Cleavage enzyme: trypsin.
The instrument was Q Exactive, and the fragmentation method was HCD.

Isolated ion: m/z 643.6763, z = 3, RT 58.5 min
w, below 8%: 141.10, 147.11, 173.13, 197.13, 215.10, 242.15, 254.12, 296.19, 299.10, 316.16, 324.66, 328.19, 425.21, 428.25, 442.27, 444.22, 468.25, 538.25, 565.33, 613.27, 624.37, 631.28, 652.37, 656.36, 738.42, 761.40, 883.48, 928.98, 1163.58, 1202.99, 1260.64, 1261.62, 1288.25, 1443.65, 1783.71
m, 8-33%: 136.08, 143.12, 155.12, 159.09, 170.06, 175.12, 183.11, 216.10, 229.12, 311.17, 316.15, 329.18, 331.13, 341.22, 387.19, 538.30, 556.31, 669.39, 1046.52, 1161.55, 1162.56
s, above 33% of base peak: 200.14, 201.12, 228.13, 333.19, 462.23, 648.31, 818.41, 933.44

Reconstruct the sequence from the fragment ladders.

The neutral mass is 1928.007 Da for the 3+ precursor at m/z 643.6763.

y ions: C-terminus first, starting mass water plus a proton (19.018):
y1 175.12: +156.10 = R
y3 333.19: +158.07 = a gap that could be A + S, or G + T
y4 462.23: +129.04 = E
y5 648.31: +186.08 = W
y6 761.40: +113.09 = L/I
y7 818.41: +57.01 = G
y8 933.44: +115.03 = D
y9 1046.52: +113.08 = L/I
y10 1161.55: +115.03 = D
Step from the last y ion to MH+: 767.46 = a gap, not read here

b series | from N-terminus | start H+ (1.007):
b2 228.13: +227.12 = a gap that could be A + R, or L/I + N, or Q + V
b3 341.22: +113.09 = L/I
b4 428.25: +87.03 = S
b5 556.31: +128.06 = Q
b6 669.39: +113.08 = L/I
b8 883.48: +214.09 = a gap that could be D + V

Between the cleavages of b 669.39 and y 1161.55, by the precursor mass: 99.08 = V

Partial sequence: <gap 227.12>LSQLVDLDGLWE<gap 158.07>R. L = Leu or Ile.

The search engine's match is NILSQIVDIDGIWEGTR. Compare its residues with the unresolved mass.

NI weighs 227.127, for the gap of 227.12.
GT weighs 158.069, for the gap of 158.07.
Whole peptide: calculated 1928.000 Da, measured 1928.007.

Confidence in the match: 99%
Ions assigned:
175.12  y1
333.19  y3
462.23  y4
648.31  y5
324.66  y5²⁺
761.40  y6
818.41  y7
933.44  y8
1046.52  y9
1161.55  y10
228.13  b2
341.22  b3
428.25  b4
556.31  b5
669.39  b6
883.48  b8
316.16  y3-NH3
444.22  y4-H2O
631.28  y5-NH3
316.15  y5-NH3²⁺
538.30  b5-H2O
652.37  b6-NH3
200.14  a2
173.13  internal LS-CO
183.11  internal LS-H2O
201.12  internal LS
215.10  internal VD
216.10  internal SQ
229.12  internal DI
242.15  internal QI
311.17  internal LSQ-H2O
328.19  internal IVD
329.18  internal LSQ
442.27  internal ILSQ
159.09  immonium W
1162.56  y10 iso1